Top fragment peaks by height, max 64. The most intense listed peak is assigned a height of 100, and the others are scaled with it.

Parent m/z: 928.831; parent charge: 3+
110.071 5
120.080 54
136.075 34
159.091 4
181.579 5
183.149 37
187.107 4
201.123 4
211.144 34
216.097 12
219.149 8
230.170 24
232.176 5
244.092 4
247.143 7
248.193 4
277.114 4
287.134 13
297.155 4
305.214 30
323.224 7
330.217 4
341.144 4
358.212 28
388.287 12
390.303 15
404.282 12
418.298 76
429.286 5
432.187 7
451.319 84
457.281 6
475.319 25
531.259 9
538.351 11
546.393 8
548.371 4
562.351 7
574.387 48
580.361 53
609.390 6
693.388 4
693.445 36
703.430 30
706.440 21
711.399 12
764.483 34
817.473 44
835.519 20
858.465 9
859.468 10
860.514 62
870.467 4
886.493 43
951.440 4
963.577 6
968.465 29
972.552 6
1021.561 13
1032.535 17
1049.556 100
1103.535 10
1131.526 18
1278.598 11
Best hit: (tmtpro)-LGVENC(triox)YFPIFVSQAALEK(tmtpro) - fairly confident, 90%
PTMs: a TMTpro tag on the N-terminus, trioxidation on C6 and a TMTpro tag on K19 | Monoisotopic mass: 2783.4701 Da | Cleavages seen: 14 of 18 | Protein: Bifunctional glutamate/proline--tRNA ligase (Eprs1, Q8CGC7) | Neutral mass: 2783.471 Da
Marked peaks: y1 at 451.32, y2 at 580.36, y3 at 693.45, y4 at 764.48, y5 at 835.52, y6 at 963.58, b1 at 418.30, b2 at 475.32, b3 at 574.39, b4 at 703.43, b5 at 817.47, b6 at 968.47, b7 at 1131.53, b8 at 1278.60, y2-H2O at 562.35, b6-NH3 at 951.44, a1 at 390.30, a3 at 546.39, a7 at 1103.54, int(PI-CO) at 183.15, int(VS) at 187.11, int(PI) at 211.14, int(SQ) at 216.10, int(FV-CO) at 219.15, int(EN) at 244.09, int(FV) at 247.14, int(SQA) at 287.13, int(FPI) at 358.21, int(PIFV) at 457.28, imm F at 120.08, imm Y at 136.08, whole tag at 305.21

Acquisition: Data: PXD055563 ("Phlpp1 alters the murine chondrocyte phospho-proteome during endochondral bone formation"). The sample under study is from Mus musculus. The sample: material: chondrocytes; extract: total protein (unenriched); fraction: 12. Proteins were proteolysed with trypsin. Instrument used: Orbitrap Fusion Lumos.